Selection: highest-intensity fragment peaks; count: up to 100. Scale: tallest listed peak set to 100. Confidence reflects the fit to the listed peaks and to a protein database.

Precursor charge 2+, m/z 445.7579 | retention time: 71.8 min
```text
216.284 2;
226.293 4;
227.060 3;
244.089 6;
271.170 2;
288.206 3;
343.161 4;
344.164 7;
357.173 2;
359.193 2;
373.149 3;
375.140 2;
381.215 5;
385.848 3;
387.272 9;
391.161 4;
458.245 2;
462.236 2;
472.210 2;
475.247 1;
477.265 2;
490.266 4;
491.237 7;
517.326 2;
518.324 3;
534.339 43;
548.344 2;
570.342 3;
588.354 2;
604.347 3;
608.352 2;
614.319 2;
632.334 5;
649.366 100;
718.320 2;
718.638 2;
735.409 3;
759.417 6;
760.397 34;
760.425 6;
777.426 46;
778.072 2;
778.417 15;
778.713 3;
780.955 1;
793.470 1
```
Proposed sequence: NEIFVLR
Estimated confidence: 80%
Other candidates: something else, probability 20%
Matched peaks: 534.339 [y4]; 387.272 [y3]; 244.089 [b2]; 288.206 [y2]; 357.173 [b3]

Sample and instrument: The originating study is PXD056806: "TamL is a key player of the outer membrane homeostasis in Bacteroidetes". The sample analysed here came from Flavobacterium johnsoniae. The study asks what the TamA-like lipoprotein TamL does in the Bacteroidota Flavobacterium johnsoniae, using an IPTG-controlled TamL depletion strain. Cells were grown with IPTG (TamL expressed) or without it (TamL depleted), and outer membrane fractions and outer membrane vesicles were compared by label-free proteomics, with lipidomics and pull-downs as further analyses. Sample conditions: medium: CYE medium. Digested with trypsin. Analysis was carried out on timsTOF Pro.